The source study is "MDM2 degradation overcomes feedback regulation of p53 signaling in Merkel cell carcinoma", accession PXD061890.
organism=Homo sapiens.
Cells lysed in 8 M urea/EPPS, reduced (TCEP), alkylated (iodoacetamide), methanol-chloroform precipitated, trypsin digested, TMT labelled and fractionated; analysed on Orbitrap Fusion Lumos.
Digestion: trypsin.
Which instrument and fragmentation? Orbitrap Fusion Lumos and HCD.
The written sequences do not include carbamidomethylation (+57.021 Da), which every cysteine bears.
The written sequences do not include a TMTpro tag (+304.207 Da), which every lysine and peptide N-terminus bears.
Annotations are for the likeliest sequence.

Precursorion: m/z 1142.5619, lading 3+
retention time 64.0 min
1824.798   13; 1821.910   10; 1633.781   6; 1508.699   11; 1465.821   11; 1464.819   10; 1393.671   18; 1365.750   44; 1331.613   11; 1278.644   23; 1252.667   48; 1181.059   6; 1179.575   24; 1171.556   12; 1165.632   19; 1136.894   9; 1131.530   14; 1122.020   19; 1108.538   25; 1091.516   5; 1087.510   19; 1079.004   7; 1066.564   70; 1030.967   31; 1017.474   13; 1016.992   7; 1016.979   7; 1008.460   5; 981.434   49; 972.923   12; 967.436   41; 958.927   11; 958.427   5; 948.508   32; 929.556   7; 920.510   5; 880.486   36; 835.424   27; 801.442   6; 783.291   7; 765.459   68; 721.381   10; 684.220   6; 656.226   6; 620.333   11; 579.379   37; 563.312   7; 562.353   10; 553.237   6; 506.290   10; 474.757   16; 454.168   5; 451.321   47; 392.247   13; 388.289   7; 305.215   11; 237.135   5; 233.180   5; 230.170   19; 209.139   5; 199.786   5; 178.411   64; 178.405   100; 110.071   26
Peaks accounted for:
- 451.321: y1 +K
- 579.379: y2 +Q
- 765.459: y3 +W
- 880.486: y4 +D
- 1066.564: y5 +W
- 1165.632: y6 +V
- 1252.667: y7 +S
- 1365.750: y8 +L
- 1464.819: y9 +V
- 801.442: y10++ +H
- 392.247: b1 +S
- 506.290: b2 +N
- 563.312: b3 +G
- 620.333: b4 +G
- 721.381: b5 +T
- 835.424: b6 +N
- 948.508: b7 +L
- 1108.538: b8 +C
- 1179.575: b9 +A
- 1278.644: b10 +V
- 1393.671: b11 +D
- 1508.699: b12 +D
- 1824.798: b15 +SND
- 981.434: b16++ +H
- 1030.967: b17++ +V
- 1087.510: b18++ +L
- 562.353: y2-NH3
- 1091.516: b8-NH3
- 972.923: b16-NH3++
- 1079.004: b18-NH3++
- 1122.020: b19-H2O++
- 1171.556: b20-H2O++
- 920.510: a7
- 1136.894: p-NH3+++
- 209.139: int(HV-CO)
- 237.135: int(HV)
- 454.168: int(SNDH)
- 110.071: immonium H
- 305.215: intact tag
- 1465.821: y9 iso1
Matches: {"SNGGTNLCAVDDSNDHVLSVWDWQK": 0.99}
Mass error: +1.0 ppm
Share of listed intensity explained: 69%
Backbone bonds with an ion: 22 of 24
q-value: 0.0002
Order taken from the database: S13-D15